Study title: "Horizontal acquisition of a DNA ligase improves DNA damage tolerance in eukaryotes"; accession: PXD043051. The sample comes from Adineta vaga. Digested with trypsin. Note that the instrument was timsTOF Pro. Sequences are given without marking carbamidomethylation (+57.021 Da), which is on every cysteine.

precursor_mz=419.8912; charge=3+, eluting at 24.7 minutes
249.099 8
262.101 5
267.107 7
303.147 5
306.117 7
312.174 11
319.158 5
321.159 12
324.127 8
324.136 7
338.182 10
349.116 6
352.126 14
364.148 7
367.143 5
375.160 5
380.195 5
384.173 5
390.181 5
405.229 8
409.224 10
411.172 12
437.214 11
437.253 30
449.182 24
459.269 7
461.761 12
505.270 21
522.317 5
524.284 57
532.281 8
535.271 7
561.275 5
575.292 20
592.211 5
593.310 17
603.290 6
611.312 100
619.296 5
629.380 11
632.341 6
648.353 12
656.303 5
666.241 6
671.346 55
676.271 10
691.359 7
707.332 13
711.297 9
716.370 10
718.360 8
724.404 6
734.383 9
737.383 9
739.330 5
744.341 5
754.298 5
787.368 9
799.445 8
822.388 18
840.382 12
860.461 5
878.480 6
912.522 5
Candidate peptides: {"IEHGPISSVYR": "confident"}
Modifications: none
Explained intensity: 37%
Bond coverage: 7 of 10
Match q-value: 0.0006
Measured neutral mass: 1256.652 Da
Residues whose order the peaks leave open: I1-H3, Y10-R11
Peaks accounted for:
- 321.159: y2-NH3
- 338.182: y2
- 380.195: b3
- 437.214: b4
- 437.253: y3
- 524.284: y4
- 593.310: y5-H2O
- 611.312: y5
- 716.370: b7-H2O
- 724.404: y6
- 734.383: b7
- 860.461: y8-H2O
- 878.480: y8